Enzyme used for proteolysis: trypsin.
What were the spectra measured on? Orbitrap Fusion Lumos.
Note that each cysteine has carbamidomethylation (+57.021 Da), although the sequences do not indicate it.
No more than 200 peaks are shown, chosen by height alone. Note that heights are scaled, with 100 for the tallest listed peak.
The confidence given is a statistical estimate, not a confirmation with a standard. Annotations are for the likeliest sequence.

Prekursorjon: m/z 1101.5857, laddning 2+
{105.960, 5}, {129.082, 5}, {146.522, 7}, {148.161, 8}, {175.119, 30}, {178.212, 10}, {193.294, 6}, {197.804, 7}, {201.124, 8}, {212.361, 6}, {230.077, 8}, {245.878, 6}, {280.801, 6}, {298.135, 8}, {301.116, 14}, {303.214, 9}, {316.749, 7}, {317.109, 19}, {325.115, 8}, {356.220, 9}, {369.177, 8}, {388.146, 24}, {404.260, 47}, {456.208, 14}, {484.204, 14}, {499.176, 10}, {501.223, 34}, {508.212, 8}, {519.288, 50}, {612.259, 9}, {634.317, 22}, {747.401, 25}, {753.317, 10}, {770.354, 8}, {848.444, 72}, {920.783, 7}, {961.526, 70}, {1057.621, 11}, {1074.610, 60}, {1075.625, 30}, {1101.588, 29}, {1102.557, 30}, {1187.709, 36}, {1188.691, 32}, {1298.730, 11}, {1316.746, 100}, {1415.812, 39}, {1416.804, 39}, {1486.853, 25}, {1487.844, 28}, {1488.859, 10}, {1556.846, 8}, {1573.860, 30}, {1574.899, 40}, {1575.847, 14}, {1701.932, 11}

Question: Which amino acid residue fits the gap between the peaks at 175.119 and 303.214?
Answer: A residue mass of 128.095, that of lysine (K), matches the observed gap of 128.095.

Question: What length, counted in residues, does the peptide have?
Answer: Number of residues: 20.

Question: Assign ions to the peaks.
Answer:
175.119 y1 +R
303.214 y2 +K
404.260 y3 +T
519.288 y4 +D
634.317 y5 +D
747.401 y6 +I
848.444 y7 +T
961.526 y8 +L
1074.610 y9 +L
1187.709 y10 +I
1316.746 y11 +E
1415.812 y12 +V
1486.853 y13 +A
1573.860 y14 +S
1701.932 y15 +Q
201.124 b2 +LS
501.223 b5 +DNA
1298.730 y11-H2O
1556.846 y14-NH3
298.135 b3-H2O
484.204 b5-NH3
612.259 b6-NH3
1101.588 precursor 2+
230.077 int DN
301.116 int DNA
317.109 int SDN
356.220 int EIL
388.146 int SDNA
1416.804 y12 isotope
1487.844 y13 isotope
1488.859 y13 2nd isotope

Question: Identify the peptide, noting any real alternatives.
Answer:
1) LSDNAQSAVEILLTIDDTKR (0.99)